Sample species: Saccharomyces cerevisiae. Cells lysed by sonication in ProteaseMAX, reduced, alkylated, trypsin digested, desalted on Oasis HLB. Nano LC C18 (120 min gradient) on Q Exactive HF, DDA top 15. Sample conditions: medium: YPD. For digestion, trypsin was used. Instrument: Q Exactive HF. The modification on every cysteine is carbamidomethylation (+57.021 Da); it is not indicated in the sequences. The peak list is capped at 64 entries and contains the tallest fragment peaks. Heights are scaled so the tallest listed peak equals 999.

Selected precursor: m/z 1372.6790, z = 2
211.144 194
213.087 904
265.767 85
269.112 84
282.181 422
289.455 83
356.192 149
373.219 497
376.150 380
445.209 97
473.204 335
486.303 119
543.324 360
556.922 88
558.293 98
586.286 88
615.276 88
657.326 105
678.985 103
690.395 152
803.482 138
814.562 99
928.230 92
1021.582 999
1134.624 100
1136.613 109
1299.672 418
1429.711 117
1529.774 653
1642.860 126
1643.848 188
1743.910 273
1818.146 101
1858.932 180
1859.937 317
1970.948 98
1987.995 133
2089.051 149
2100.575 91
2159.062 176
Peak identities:
1021.582  y9
213.087  b2
1529.774  y13
373.219  y3
282.181  int PIA
1299.672  y11
376.150  b3
543.324  y5
473.204  b4
1859.937  y16 isotope
1743.910  y15
211.144  int PI
1858.932  y16
2159.062  y19
690.395  y6
356.192  y3-17
803.482  y7
1642.860  y14
486.303  y4
1136.613  y10
657.326  b6
558.293  a5
445.209  a4
586.286  b5
Match: PDYPIATQDTLTEYDAFLFGIPTR - 99%
Modified residues: none; Bonds covered: 17 of 23; Protein: Protoplast secreted protein 2 (PST2, Q12335); Taxon: Saccharomyces cerevisiae; Observed mass: 2743.343 Da; Order not fixed by the main ion series: P1-D2, T7-Q8, T12-E13, A16-F17, P22-R24